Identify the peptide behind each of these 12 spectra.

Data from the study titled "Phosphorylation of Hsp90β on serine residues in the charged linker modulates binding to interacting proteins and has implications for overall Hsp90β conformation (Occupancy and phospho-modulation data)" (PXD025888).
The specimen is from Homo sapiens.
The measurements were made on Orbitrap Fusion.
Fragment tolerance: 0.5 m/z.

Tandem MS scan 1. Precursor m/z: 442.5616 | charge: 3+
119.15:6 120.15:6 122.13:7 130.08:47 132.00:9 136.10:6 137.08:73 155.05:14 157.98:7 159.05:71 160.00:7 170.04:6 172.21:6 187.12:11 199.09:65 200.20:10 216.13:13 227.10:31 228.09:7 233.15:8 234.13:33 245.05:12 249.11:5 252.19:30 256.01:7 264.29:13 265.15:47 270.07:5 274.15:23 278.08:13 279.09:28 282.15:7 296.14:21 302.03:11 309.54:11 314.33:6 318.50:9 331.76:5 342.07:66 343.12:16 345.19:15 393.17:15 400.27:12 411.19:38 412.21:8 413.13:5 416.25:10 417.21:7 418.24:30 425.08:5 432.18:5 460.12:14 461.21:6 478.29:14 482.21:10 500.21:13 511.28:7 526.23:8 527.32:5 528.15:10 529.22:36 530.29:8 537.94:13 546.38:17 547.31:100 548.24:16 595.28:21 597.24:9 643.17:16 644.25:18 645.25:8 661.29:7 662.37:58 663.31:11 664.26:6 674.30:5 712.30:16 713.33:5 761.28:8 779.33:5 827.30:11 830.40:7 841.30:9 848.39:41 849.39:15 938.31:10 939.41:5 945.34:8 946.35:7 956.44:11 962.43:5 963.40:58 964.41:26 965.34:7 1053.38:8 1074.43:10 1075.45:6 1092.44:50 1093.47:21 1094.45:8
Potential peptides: {"K(+8)PEDWDER(+10)PK(+8)": "almost certain"}
Peak labels: y1 +K(+8) at 155.05; y2 +P at 252.19; y3 +R(+10) at 418.24; y4 +E at 547.31; y4++ at 274.15; y5 +D at 662.37; y5++ at 331.76; y6 +W at 848.39; y7 +D at 963.40; y7++ at 482.21; y8 +E at 1092.44; y9++ +P at 595.28; b2 +K(+8)P at 234.13; b4 +ED at 478.29; b6 +WD at 779.33; b8 +ER(+10) at 1074.43; y1-H2O at 137.08; y3-H2O at 400.27; y6-H2O at 830.40; b2-H2O at 216.13; b3-H2O at 345.19; b4-H2O at 460.12; b6-H2O at 761.28; b8++ or y8-H2O++ at 537.94; imm W at 159.05; y4 M+1 at 548.24; y5 M+1 at 663.31; y6 M+1 at 849.39; y7 M+1 at 964.41; y8 M+1 at 1093.47

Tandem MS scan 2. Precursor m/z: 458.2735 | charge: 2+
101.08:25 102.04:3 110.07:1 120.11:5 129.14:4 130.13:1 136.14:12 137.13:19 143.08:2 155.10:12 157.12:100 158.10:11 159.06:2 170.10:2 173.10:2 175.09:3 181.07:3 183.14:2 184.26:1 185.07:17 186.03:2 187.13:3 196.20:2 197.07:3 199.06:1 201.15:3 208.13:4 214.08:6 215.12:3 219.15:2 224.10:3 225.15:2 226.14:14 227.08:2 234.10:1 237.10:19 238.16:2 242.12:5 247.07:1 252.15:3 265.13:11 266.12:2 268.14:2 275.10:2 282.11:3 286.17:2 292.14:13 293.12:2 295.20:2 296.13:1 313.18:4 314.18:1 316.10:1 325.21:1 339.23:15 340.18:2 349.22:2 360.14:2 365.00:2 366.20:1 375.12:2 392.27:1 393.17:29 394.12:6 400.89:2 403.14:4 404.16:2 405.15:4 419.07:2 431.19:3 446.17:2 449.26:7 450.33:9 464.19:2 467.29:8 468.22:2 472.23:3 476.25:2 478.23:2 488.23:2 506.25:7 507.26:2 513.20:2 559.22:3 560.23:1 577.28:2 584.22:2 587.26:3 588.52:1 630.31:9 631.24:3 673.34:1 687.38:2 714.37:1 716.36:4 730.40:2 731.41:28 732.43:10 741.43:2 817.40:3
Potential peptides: {"AITYQIAK(+8)": "almost certain"}
Peak labels: y1 +K(+8) at 155.10; y2 +A at 226.14; y3 +I at 339.23; y4 +Q at 467.29; y5 +Y at 630.31; y6 +T at 731.41; b2 +AI at 185.07; b5 +TYQ at 577.28; y1-H2O at 137.13; y2-H2O at 208.13; b4-H2O at 431.19; b5-H2O at 559.22; a2 at 157.12; imm Y at 136.14; y4 M+1 at 468.22; y5 M+1 at 631.24; y6 M+1 at 732.43

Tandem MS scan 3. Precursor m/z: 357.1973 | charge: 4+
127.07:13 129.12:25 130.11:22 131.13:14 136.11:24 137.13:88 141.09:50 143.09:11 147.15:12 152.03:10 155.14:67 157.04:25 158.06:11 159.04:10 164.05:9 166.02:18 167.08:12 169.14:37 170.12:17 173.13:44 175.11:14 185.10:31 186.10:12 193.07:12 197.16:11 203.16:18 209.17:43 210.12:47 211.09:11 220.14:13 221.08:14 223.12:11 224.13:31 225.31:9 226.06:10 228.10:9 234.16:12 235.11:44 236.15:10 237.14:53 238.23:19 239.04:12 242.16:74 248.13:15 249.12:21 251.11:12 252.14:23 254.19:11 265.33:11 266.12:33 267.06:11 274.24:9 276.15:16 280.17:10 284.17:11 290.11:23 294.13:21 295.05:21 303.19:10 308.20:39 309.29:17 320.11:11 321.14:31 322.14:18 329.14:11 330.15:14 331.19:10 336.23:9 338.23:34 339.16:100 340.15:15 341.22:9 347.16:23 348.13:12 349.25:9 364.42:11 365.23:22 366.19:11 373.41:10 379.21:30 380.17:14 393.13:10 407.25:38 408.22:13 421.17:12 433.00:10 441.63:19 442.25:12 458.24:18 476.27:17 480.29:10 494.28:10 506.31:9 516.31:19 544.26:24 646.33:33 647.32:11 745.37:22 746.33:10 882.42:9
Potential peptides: {"ANGTTVHVGIHPSK(+8)": "almost certain"}
Peak labels: y1 +K(+8) at 155.14; y2 +S at 242.16; y3 +P at 339.16; y4 +H at 476.27; y6 +GI at 646.33; y7 +V at 745.37; y7++ at 373.41; y8 +H at 882.42; y1-H2O at 137.13; y4-H2O at 458.24; b3-NH3 at 226.06; b6 or b11++ at 544.26; y6 M+1 at 647.32; y7 M+1 at 746.33

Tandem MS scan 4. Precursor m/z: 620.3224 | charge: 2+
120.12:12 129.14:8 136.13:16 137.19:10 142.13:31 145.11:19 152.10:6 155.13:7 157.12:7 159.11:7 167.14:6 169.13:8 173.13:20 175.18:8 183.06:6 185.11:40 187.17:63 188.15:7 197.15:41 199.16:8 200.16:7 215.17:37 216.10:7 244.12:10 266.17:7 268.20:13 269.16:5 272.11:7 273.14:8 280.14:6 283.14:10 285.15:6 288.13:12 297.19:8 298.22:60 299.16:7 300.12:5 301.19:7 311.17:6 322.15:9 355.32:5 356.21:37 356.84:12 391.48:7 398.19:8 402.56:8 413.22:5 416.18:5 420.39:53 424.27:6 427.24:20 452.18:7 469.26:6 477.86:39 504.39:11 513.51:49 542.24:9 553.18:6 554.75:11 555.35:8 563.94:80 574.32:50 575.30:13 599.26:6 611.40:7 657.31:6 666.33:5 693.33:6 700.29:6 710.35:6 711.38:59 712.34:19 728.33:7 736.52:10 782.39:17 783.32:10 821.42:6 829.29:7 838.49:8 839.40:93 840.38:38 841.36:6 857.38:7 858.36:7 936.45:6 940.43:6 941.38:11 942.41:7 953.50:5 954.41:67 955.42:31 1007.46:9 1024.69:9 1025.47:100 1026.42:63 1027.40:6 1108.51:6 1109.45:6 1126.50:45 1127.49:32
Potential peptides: {"ITADGAHFELR(+10)": "almost certain"}
Peak labels: y1 +R(+10) at 185.11; y2 +L at 298.22; y3 +E at 427.24; y4 +F at 574.32; y5 +H at 711.38; y5++ at 356.21; y6 +A at 782.39; y7 +G at 839.40; y7++ at 420.39; y8 +D at 954.41; y8++ at 477.86; y9 +A at 1025.47; y9++ at 513.51; y10 +T at 1126.50; y10++ at 563.94; b2 +IT at 215.17; b7 at 666.33; b9 +FE at 942.41; y1-H2O at 167.14; y2-H2O at 280.14; y5-H2O at 693.33; y7-H2O at 821.42; y8-H2O at 936.45; y9-H2O at 1007.46; y9-H2O++ at 504.39; y10-H2O at 1108.51; y10-H2O++ at 554.75; b2-H2O at 197.15; b3-H2O at 268.20; a2 at 187.17; p-H2O++ at 611.40; imm F at 120.12; y4 M+1 at 575.30; y5 M+1 at 712.34; y6 M+1 at 783.32; y7 M+1 at 840.38; y8 M+1 at 955.42; y9 M+1 at 1026.42; y10 M+1 at 1127.49

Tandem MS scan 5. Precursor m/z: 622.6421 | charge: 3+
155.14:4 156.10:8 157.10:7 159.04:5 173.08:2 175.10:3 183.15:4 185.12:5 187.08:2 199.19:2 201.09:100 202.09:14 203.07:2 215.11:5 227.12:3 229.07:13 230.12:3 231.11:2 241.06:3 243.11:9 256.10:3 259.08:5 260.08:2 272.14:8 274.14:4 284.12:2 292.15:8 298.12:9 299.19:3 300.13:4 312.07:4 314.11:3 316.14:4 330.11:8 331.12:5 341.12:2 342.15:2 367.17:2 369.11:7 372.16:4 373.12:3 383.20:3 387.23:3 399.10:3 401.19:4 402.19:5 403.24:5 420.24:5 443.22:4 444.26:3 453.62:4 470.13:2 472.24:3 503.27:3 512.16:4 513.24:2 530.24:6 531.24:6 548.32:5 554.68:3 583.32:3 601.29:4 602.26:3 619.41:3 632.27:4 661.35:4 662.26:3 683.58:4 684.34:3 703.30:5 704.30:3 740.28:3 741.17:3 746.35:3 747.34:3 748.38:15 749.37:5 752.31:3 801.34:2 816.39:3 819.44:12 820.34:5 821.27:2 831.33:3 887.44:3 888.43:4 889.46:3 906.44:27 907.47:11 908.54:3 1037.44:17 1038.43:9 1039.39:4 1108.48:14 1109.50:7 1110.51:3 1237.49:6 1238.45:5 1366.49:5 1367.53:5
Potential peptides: {"DISAIEEAMSASLQQHK(+8)": "almost certain"}
Peak labels: y1 +K(+8) at 155.14; y2 +H at 292.15; y3 +Q at 420.24; y4 +Q at 548.32; y5 +L at 661.35; y6 +S at 748.38; y7 +A at 819.44; y8 +S at 906.44; y9 +M at 1037.44; y10 +A at 1108.48; y11 +E at 1237.49; y11++ at 619.41; b2 +DI at 229.07; b3 +S at 316.14; b4 +A at 387.23; y2-H2O at 274.14; y3-H2O at 402.19; y4-H2O at 530.24; b3-H2O at 298.12; b4-H2O at 369.11; a2 at 201.09; y6 M+1 at 749.37; y7 M+1 at 820.34; y8 M+1 at 907.47; y9 M+1 at 1038.43; y10 M+1 at 1109.50; y11 M+1 at 1238.45

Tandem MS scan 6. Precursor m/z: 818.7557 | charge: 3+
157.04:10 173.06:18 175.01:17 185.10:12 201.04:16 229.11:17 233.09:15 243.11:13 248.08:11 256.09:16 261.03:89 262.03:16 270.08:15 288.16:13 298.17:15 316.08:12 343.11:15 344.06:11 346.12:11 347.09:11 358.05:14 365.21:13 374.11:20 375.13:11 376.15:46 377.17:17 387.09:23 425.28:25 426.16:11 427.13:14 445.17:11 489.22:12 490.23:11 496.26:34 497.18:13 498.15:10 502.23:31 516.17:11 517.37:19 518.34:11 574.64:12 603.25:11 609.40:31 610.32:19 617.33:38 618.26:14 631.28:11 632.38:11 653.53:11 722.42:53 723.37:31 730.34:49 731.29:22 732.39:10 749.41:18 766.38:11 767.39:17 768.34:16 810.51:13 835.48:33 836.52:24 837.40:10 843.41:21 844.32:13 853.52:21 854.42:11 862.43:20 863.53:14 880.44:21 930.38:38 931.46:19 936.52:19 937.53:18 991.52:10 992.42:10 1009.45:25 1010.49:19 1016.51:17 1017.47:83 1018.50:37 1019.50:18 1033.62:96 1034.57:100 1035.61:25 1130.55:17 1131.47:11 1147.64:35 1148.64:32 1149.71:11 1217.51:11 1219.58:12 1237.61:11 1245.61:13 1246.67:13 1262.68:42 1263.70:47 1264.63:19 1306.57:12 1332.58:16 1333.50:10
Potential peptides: {"EK(+8)VSSIDLEIDSLSSLLDDMTK(+8)": "almost certain"}
Peak labels: y2 +TK(+8) at 256.09; y3 +M at 387.09; y4 +D at 502.23; y5 +D at 617.33; y6 +L at 730.34; y7 +L at 843.41; y8 +S at 930.38; y9 +S at 1017.47; y10 +L at 1130.55; y11 +S at 1217.51; y11++ at 609.40; y12 +D at 1332.58; b3 +EK(+8)V at 365.21; b5++ +SS at 270.08; b7 +ID at 767.39; b8 +L at 880.44; b9 +E at 1009.45; b11 +ID at 1237.61; b19++ at 1034.57; b2-H2O at 248.08; b7-H2O at 749.41; b8-H2O at 862.43; b9-H2O at 991.52; y5 M+1 at 618.26; y6 M+1 at 731.29; b8-H2O M+1 at 863.53; y8 M+1 at 931.46; b9 M+1 at 1010.49; y9 M+1 at 1018.50; y10 M+1 at 1131.47; y12 M+1 at 1333.50

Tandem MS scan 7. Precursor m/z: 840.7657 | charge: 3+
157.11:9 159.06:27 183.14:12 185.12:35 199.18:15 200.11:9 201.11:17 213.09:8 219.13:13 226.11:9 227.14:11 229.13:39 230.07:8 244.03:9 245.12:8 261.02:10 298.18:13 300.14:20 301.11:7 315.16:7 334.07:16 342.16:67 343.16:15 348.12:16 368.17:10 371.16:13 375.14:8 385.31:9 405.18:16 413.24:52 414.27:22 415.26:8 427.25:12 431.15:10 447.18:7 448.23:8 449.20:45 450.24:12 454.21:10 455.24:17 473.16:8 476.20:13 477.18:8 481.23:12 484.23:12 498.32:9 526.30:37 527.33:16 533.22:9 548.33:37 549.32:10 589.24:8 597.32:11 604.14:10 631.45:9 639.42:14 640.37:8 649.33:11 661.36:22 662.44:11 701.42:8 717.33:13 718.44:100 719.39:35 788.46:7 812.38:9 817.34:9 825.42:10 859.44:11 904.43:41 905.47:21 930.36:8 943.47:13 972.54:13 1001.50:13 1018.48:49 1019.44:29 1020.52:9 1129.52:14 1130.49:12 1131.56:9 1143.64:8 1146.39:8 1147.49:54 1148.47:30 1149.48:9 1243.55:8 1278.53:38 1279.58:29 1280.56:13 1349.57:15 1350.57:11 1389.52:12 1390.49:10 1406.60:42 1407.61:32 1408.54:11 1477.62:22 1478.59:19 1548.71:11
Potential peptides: {"IDLIAIADFAAGAMENWGLVTYR(+10)": "almost certain"}
Peak labels: y1 +R(+10) at 185.12; y2 +Y at 348.12; y3 +T at 449.20; y4 +V at 548.33; y5 +L at 661.36; y6 +G at 718.44; y7 +W at 904.43; y8 +N at 1018.48; y9 +E at 1147.49; y10 +M at 1278.53; y11 +A at 1349.57; y12 +G at 1406.60; y13 +A at 1477.62; y14 +A at 1548.71; y21++ at 1146.39; b2 +ID at 229.13; b3 +L at 342.16; b4 +I at 455.24; b5 +A at 526.30; b6 +I at 639.42; b8 +AD at 825.42; b8++ at 413.24; b9 +F at 972.54; b18++ at 930.36; y3-H2O at 431.15; y8-NH3 at 1001.50; y9-H2O at 1129.52; a2 at 201.11; a4 at 427.25; a5 at 498.32; imm W at 159.06; y3 M+1 at 450.24; b5 M+1 at 527.33; y4 M+1 at 549.32; y5 M+1 at 662.44; y6 M+1 at 719.39; y7 M+1 at 905.47; y8 M+1 at 1019.44; y9 M+1 at 1148.47; y10 M+1 at 1279.58; y11 M+1 at 1350.57; y12 M+1 at 1407.61; y13 M+1 at 1478.59

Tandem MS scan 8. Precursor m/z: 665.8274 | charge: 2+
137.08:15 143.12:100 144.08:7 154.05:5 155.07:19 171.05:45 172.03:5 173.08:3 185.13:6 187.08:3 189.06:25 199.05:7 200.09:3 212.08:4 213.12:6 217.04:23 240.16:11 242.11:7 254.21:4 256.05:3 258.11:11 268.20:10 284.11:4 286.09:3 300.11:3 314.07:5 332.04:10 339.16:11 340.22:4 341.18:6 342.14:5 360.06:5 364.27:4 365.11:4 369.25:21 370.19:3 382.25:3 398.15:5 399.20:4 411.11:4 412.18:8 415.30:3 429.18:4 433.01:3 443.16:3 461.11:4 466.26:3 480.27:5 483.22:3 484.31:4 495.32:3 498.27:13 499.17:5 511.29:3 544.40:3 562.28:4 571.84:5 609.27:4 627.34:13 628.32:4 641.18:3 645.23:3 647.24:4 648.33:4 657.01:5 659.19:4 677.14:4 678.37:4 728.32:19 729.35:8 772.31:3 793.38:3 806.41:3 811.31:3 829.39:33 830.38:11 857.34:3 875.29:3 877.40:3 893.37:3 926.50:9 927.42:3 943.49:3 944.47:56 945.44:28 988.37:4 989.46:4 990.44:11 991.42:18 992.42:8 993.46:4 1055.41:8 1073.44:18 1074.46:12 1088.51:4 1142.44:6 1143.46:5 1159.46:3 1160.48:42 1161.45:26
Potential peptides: {"GLSEDTTEETLK(+8)": "almost certain"}
Peak labels: y1 +K(+8) at 155.07; y2 +L at 268.20; y3 +T at 369.25; y4 +E at 498.27; y5 +E at 627.34; y6 +T at 728.32; y7 +T at 829.39; y8 +D at 944.47; y9 +E at 1073.44; y10 +S at 1160.48; b2 +GL at 171.05; b3 +S at 258.11; y1-H2O at 137.08; y4-H2O at 480.27; y5-H2O at 609.27; y7-H2O at 811.31; y8-H2O at 926.50; y9-H2O at 1055.41; y10-H2O at 1142.44; b3-H2O at 240.16; a2 at 143.12; y3 M+1 at 370.19; y4 M+1 at 499.17; y5 M+1 at 628.32; y6 M+1 at 729.35; y7 M+1 at 830.38; y8 M+1 at 945.44; y9 M+1 at 1074.46; y10 M+1 at 1161.45

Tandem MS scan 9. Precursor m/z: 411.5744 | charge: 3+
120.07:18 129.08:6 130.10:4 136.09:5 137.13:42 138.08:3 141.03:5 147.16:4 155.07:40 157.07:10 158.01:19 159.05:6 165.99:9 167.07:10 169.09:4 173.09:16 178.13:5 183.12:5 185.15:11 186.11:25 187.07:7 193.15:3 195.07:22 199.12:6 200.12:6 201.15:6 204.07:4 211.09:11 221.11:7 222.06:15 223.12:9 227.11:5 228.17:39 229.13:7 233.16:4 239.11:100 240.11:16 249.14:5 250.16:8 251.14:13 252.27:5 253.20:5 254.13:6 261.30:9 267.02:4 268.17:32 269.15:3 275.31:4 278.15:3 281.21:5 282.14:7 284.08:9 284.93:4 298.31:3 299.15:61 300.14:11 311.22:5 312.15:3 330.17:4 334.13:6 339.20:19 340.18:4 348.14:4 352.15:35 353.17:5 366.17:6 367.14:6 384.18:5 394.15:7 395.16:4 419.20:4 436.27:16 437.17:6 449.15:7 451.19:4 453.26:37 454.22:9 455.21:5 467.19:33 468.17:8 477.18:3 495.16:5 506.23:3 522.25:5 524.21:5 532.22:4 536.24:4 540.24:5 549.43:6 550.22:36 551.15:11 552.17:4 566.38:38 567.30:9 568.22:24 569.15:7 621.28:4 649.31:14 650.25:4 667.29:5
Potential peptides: {"THIDTVINALK(+8)": "almost certain"}
Peak labels: y1 +K(+8) at 155.07; y2 +L at 268.17; y3 +A at 339.20; y4 +N at 453.26; b2 +TH at 239.11; b2++ at 120.07; b3 +I at 352.15; b4 +D at 467.19; b5 +T at 568.22; b6 +V at 667.29; y1-H2O at 137.13; y2-H2O at 250.16; y2-NH3 at 251.14; y4-NH3 at 436.27; b5-H2O at 550.22; b6-H2O at 649.31; a2 at 211.09; y5 or y10++ at 566.38; b3 M+1 at 353.17; y4-NH3 M+1 at 437.17; y4 M+1 at 454.22; b4 M+1 at 468.17; b5-H2O M+1 at 551.15; b5 M+1 at 569.15; b6-H2O M+1 at 650.25

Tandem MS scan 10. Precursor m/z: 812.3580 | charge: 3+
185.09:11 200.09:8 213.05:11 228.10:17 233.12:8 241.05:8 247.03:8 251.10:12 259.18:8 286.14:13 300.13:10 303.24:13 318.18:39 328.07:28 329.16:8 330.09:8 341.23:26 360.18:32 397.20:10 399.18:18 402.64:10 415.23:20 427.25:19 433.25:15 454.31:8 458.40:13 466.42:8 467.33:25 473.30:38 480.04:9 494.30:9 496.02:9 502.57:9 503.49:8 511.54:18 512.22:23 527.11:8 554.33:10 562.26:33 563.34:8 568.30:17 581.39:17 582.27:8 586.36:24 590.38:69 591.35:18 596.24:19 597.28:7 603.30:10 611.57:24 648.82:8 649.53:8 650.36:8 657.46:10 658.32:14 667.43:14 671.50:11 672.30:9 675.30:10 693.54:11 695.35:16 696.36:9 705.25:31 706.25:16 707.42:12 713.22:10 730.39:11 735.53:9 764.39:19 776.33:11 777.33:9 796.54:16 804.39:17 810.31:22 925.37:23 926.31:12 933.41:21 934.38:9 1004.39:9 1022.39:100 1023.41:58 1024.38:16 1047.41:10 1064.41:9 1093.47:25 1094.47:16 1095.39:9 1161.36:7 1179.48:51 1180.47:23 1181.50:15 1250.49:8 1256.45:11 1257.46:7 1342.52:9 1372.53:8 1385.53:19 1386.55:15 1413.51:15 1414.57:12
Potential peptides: {"K(+8)R(+10)DQEEEMDYAPDDVYDYK(+8)": "almost certain"}
Peak labels: y2 +YK(+8) at 318.18; y3 +D at 433.25; y4 +Y at 596.24; y5 +V at 695.35; y6 +D at 810.31; y7 +D at 925.37; y8 +P at 1022.39; y9 +A at 1093.47; y10 +Y at 1256.45; b2 +K(+8)R(+10) at 303.24; b5 +DQE at 675.30; b6 +E at 804.39; b6++ at 402.64; b7 +E at 933.41; b7++ at 467.33; b8 +M at 1064.41; b9 +D at 1179.48; b9++ at 590.38; b10 +Y at 1342.52; b11 +A at 1413.51; y2-H2O at 300.13; y8-H2O at 1004.39; b2-NH3 at 286.14; b5-NH3 at 658.32; b8-NH3 at 1047.41; a6 at 776.33; y4 M+1 at 597.28; y5 M+1 at 696.36; y7 M+1 at 926.31; b7 M+1 at 934.38; y8 M+1 at 1023.41; y9 M+1 at 1094.47; b9 M+1 at 1180.47; y10 M+1 at 1257.46; b11 M+1 at 1414.57

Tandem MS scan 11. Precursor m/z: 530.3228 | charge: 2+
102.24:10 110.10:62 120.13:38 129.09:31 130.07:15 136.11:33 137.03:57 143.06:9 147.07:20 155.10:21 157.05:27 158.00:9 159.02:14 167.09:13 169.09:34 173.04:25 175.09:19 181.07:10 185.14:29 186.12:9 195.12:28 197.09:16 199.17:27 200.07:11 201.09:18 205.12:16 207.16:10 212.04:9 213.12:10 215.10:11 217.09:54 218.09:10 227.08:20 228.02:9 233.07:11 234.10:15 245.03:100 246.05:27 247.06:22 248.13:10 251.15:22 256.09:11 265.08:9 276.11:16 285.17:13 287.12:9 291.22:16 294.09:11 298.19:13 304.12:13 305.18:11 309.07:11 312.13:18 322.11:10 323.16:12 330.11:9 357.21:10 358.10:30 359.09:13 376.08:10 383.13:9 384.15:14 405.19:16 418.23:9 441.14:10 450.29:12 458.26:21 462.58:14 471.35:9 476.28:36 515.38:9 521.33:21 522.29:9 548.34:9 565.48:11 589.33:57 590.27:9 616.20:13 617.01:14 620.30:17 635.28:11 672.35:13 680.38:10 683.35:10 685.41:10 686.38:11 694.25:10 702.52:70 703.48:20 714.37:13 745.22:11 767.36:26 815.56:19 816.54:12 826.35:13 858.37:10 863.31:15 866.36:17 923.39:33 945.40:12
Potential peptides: {"DEILLANK(+8)K(+8)": "almost certain"}
Peak labels: y1 +K(+8) at 155.10; y2 +K(+8) at 291.22; y3 +N at 405.19; y4 +A at 476.28; y5 +L at 589.33; y6 +L at 702.52; y7 +I at 815.56; b2 +DE at 245.03; b3 +I at 358.10; y1-H2O at 137.03; y6-NH3 at 685.41; b2-H2O at 227.08; a2 at 217.09; a3 at 330.11; p-H2O++ at 521.33; y5 M+1 at 590.27; y6 M+1 at 703.48; y7 M+1 at 816.54

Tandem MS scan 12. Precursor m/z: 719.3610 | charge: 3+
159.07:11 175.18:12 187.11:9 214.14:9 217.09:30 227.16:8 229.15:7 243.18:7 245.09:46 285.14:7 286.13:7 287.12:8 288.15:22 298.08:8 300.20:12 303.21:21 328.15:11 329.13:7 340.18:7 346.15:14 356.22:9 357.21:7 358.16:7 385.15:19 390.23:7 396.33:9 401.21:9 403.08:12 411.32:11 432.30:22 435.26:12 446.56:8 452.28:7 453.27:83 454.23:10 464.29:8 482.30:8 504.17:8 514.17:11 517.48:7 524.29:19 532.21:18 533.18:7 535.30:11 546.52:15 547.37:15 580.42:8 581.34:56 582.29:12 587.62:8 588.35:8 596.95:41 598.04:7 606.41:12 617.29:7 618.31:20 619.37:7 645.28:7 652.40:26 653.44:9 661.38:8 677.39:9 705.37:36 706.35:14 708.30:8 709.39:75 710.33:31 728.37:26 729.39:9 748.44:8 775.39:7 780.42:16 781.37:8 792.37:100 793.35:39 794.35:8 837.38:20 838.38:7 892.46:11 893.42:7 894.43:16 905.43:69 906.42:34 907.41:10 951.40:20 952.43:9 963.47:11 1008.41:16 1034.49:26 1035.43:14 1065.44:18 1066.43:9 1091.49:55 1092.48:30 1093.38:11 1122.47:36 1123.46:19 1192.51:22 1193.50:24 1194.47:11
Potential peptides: {"GK(+8)GAAAAAAASGAAGGGGGGAGAGAPGGGR(+10)": "almost certain"}
Peak labels: y4 at 356.22; y5 +P at 453.27; y5++ at 227.16; y6 +A at 524.29; y7 +G at 581.34; y8 +A at 652.40; y9 +G at 709.39; y10 +A at 780.42; y11 +G at 837.38; y12 +G at 894.43; y13 +G at 951.40; y14 +G at 1008.41; y15 +G at 1065.44; y16 +G at 1122.47; y17 +A at 1193.50; y19++ +GA at 661.38; b6 at 464.29; b7 +A at 535.30; b8 +A at 606.41; b9 +A at 677.39; b10 +A at 748.44; b12 +SG at 892.46; b13 +A at 963.47; b13++ at 482.30; b14 +A at 1034.49; b15 +G at 1091.49; b15++ at 546.52; y5 M+1 at 454.23; y7 M+1 at 582.29; y8 M+1 at 653.44; y9 M+1 at 710.33; y10 M+1 at 781.37; y11 M+1 at 838.38; b12 M+1 at 893.42; y13 M+1 at 952.43; b14 M+1 at 1035.43; y15 M+1 at 1066.43; b15 M+1 at 1092.48; y16 M+1 at 1123.46; y17 M+1 at 1194.47